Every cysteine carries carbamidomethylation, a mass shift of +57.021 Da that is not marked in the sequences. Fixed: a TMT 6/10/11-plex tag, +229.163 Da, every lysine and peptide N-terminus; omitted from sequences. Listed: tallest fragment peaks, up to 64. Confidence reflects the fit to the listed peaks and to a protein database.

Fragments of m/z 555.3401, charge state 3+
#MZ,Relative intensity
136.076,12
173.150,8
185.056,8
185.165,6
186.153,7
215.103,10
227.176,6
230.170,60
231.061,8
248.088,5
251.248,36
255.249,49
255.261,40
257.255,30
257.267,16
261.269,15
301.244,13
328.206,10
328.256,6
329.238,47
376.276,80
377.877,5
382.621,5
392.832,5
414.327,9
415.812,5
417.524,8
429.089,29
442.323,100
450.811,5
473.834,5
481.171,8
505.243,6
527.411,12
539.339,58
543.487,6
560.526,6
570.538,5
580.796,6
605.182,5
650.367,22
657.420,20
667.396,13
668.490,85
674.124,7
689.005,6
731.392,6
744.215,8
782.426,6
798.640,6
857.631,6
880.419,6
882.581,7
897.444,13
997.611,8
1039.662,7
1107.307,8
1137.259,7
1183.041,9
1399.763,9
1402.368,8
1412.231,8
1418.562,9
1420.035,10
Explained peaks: 136.076 (imm(Y)) | 215.103 (VD internal) | 227.176 (LL internal) | 230.170 (whole tag) | 231.061 (DD internal) | 301.244 (a1) | 329.238 (b1) | 376.276 (y1) | 414.327 (a2) | 442.323 (b2) | 527.411 (a3) | 539.339 (y2) | 650.367 (y3-NH3) | 667.396 (y3) | 668.490 (b4) | 782.426 (y4) | 880.419 (y5-NH3) | 882.581 (b6) | 897.444 (y5) | 997.611 (b7)
Interpretation: VLLLVDDQYK (99%)
Modified residues: only the fixed ones | Bonds covered: 8 of 9 | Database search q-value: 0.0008 | Species: Cyprinodon variegatus | Observed mass: 1662.998 Da | Residues the ladder does not order: none

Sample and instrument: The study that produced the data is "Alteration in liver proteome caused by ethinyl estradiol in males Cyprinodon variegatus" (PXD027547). Derived from Cyprinodon variegatus. Digestion enzyme: trypsin. Data acquired on LTQ Orbitrap Elite.